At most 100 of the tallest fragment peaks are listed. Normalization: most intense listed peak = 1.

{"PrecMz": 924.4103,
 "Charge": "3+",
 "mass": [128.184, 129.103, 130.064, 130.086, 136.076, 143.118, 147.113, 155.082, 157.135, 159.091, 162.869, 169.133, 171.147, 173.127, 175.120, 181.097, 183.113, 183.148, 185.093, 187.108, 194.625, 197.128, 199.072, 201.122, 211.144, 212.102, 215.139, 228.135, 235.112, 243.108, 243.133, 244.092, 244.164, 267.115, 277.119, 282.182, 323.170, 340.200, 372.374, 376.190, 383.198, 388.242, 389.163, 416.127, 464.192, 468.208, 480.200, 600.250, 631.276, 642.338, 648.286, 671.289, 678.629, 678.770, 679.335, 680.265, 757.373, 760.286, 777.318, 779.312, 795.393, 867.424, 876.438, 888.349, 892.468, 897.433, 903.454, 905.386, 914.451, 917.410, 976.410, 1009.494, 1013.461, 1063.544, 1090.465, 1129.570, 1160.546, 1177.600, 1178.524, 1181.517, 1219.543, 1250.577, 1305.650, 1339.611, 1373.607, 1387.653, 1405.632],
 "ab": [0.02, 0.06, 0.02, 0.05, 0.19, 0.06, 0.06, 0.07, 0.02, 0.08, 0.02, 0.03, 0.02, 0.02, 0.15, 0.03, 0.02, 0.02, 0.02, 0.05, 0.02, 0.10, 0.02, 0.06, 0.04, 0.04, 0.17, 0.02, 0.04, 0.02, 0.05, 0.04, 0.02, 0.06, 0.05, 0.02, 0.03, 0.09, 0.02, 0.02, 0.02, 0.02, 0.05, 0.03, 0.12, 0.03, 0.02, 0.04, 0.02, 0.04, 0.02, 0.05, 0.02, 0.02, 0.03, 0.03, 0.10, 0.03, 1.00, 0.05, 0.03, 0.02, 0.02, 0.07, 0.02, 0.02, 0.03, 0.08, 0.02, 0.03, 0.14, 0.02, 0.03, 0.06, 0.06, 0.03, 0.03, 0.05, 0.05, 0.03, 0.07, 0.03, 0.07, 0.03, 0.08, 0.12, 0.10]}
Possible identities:
* EIENYPHFFLDFENAQPTDC[+57.0215]ER: 0.90
PTMs: carbamidomethylation on C20 | Formula: C123H171N31O41S | Precursor error: +4.4 ppm | Intensity explained: 51% | Bonds covered: 10 of 21 | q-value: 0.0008 | Protein: Family with sequence similarity 49 member A (fam49a, A0A0R4IMR9) | Protein positions: 69-90
Marked peaks: 175.120 is y1 | 464.192 is y3 | 680.265 is y5 | 777.318 is y6 | 389.163 is y6^2 | 905.386 is y7 | 976.410 is y8 | 1090.465 is y9 | 1013.461 is y16^2 | 243.133 is b2 | 1405.632 is b11 | 760.286 is y6-NH3 | 888.349 is y7-NH3 | 480.200 is y8-NH3^2 | 468.208 is b4-H2O | 631.276 is b5-H2O | 1387.653 is b11-H2O | 215.139 is a2 | 244.092 is EN internal | 277.119 is FE internal | 642.338 is PHFFL internal | 136.076 is imm(Y)

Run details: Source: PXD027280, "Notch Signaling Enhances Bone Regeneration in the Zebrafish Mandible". Taxon: Danio rerio. Conditions of this sample: material: regenerating mandible tissue. Digestion of the proteins employed trypsin. Mass spectrometer used: Q Exactive HF. Where isotope peaks gave a fragment's charge, it was converted to its singly charged m/z.